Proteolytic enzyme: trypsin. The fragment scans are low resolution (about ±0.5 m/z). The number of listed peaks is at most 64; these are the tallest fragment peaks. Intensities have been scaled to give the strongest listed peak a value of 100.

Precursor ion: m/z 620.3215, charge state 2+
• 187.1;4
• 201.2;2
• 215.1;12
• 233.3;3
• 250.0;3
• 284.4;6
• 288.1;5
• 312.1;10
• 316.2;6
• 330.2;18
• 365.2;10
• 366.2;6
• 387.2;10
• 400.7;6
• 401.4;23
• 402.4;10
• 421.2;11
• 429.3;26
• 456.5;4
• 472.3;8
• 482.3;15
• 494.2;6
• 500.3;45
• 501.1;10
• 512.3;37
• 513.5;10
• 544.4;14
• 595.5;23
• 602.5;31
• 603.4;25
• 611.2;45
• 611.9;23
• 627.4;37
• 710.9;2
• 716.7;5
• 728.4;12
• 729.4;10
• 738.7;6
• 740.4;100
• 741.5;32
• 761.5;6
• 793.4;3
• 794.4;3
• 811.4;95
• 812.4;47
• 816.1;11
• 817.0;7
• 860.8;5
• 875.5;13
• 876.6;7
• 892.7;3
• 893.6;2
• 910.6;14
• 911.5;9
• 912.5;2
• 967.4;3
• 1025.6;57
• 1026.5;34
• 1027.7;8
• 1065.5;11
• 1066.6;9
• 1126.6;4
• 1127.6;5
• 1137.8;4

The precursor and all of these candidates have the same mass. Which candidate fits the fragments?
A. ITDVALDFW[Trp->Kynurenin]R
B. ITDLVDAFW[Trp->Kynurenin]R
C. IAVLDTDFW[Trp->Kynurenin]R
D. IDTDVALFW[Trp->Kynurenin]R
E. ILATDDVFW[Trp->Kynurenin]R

ITDVALDFW[Trp->Kynurenin]R, labeled A. For the b and y ions, the match counts are 15 for A, 11 for B, 8 for C, 9 for D and 8 for E.

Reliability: strong
Peaks accounted for: a2 = 187.1, b2 = 215.1, b3-18 = 312.1, b3 = 330.2, y2 = 365.2, b4 = 429.3, a5 = 472.3, b5-18 = 482.3, y3-18 = 494.2, b5 = 500.3, b5 M+1 = 501.1, y3 = 512.3, prec-18^2+ = 611.2, y4 = 627.4, b7 = 728.4, y5 = 740.4, y5 M+1 = 741.5, y6-18 = 793.4, y6 = 811.4, y6 M+1 = 812.4, b8 = 875.5, b8 M+1 = 876.6, y7 = 910.6, y7 M+1 = 911.5, y8 = 1025.6, y8 M+1 = 1026.5, b9 = 1065.5, b9 M+1 = 1066.6, y9 = 1126.6